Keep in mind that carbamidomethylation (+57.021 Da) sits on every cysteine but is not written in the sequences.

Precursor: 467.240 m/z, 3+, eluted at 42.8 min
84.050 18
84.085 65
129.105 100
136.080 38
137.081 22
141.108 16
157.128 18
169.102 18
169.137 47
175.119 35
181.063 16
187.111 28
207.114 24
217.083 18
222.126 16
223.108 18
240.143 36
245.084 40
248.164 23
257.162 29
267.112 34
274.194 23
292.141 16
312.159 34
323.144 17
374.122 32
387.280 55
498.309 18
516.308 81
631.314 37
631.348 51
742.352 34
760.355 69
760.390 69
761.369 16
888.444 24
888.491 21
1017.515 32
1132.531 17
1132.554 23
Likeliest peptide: APVDEKEDELVR [confident]
Elemental formula: C59H98N16O23
Calculated monoisotopic mass: 1398.6991 Da
Cleavage: one end was not made by the enzyme
Residues whose order the peaks leave open: A1-V3, L10-V11
What each peak is:
516.31: y4
760.39: y6
387.28: y3
631.35: y5
175.12: y1
312.16: b6-NH3^2+
374.12: int. EDE
1017.52: y8
257.16: y2-NH3
1132.55: y9
888.49: y7
498.31: y4-H2O

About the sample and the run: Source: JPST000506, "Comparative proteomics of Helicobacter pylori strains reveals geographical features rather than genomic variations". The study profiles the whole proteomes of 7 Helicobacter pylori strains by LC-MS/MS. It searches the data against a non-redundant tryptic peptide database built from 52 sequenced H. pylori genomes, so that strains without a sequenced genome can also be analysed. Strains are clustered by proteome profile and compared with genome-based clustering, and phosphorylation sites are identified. Recorded for this sample: organism: Helicobacter pylori. Cleavage enzyme: trypsin.